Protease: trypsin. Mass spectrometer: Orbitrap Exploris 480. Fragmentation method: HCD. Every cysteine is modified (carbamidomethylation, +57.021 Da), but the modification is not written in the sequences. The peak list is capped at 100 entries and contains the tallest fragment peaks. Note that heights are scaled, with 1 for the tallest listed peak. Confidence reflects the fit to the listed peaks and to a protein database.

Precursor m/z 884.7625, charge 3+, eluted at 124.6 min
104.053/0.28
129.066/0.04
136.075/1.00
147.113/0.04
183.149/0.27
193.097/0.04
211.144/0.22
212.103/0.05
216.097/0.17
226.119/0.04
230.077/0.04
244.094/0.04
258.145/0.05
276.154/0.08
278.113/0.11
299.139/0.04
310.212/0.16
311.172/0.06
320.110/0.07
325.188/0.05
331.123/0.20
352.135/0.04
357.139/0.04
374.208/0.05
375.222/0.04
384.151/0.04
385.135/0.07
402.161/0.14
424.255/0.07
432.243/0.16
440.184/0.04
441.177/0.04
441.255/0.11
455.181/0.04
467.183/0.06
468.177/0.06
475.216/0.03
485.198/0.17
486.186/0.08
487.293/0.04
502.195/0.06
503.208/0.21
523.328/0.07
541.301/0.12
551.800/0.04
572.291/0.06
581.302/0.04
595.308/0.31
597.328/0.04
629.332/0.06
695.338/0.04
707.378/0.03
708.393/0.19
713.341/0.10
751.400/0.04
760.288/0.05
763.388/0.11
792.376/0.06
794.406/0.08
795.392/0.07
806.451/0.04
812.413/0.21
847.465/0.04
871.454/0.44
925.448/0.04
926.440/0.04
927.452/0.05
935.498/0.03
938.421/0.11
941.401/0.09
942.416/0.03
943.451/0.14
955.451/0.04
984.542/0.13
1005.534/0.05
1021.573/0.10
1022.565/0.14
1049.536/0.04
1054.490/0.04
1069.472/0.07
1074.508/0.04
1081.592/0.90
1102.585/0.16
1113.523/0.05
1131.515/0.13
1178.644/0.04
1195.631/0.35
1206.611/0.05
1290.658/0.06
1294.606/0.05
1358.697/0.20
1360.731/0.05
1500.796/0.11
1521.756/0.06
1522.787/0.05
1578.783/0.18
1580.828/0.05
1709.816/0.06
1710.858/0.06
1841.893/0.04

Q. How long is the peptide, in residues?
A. 23 residues long.

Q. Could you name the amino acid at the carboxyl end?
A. That is lysine (K).

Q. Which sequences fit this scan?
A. TNDATPIVMMGYYNPIYIYGVEK
Certainty: firm

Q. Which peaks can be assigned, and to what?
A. y1 +K = 147.113 | y2 +E = 276.154 | y3 +V = 375.222 | y4 +G = 432.243 | y5 +Y = 595.308 | y6 +I = 708.393 | y7 +Y = 871.454 | y8 +I = 984.542 | y9 +P = 1081.592 | y9^2 = 541.301 | y10 +N = 1195.631 | y11 +Y = 1358.697 | y12 +Y = 1521.756 | y13 +G = 1578.783 | y14 +M = 1709.816 | b2 +TN = 216.097 | b3 +D = 331.123 | b4 +A = 402.161 | b5 +T = 503.208 | b7 +PI = 713.341 | b8 +V = 812.413 | b9 +M = 943.451 | b10 +M = 1074.508 | b11 +G = 1131.515 | y2-18 = 258.145 | b4-18 = 384.151 | b4-17 = 385.135 | b5-18 = 485.198 | b5-17 = 486.186 | b7-18 = 695.338 | b8-18 = 794.406 | b8-17 = 795.392 | b9-18 = 925.448 | b9-17 = 926.440 | a5 = 475.216 | PI-28 internal = 183.149 | PI internal = 211.144 | NP internal = 212.103 | ND internal = 230.077 | YN internal = 278.113 | PIV internal = 310.212 | MMG internal = 320.110 | NPI internal = 325.188 | PIY internal = 374.208 | YYN internal = 441.177 | PIVM internal = 441.255 | PIYI internal = 487.293 | PIVMM internal = 572.291 | PIYIYG internal = 707.378 | Imm-M = 104.053 | Imm-Y = 136.075

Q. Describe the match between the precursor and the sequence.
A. The calculated m/z comes out at 884.7623, for an error of +0.2 ppm.